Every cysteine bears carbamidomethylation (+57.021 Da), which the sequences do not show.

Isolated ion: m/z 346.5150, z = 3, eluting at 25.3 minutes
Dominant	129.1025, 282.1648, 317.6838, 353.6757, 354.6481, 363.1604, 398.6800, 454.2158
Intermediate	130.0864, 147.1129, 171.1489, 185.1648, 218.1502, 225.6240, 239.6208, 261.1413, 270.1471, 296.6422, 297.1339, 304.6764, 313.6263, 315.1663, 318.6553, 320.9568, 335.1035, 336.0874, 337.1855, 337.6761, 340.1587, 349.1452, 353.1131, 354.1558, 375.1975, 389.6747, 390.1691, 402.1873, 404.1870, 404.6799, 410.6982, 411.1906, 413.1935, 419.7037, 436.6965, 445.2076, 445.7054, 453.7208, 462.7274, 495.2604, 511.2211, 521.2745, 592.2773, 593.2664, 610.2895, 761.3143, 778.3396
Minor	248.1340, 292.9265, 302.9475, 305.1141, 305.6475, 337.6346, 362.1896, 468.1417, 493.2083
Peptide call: LVVQIDNAK with a calcium ion in place of two protons (+37.947 Da); the site is not settled 0.90
Measured neutral mass: 1036.523 Da
Identified fragments:
m/z 354.6481: y6-H2O++
m/z 454.2158: y8-NH3++
m/z 129.1025: y1-H2O
m/z 453.7208: y8-H2O++
m/z 404.6799: y7-NH3++
m/z 130.0864: y1-NH3
m/z 185.1648: a2
m/z 147.1129: y1
m/z 404.1870: y7-H2O++
m/z 218.1502: y2
m/z 462.7274: y8++
m/z 315.1663: y3-NH3
m/z 413.1935: y7++
m/z 468.1417: y4-NH3

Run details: The analysed material came from Arabidopsis thaliana. Conditions of this sample: material: seedlings, 3 days old; strain: Col-0; genotype: pACTIN2::FLAG-eL18y transgenic; extract: anti-FLAG immunoprecipitate; method: in-gel digest, nanoLC-MS/MS Q Exactive. Enzyme: trypsin. Fragmentation technique: HCD.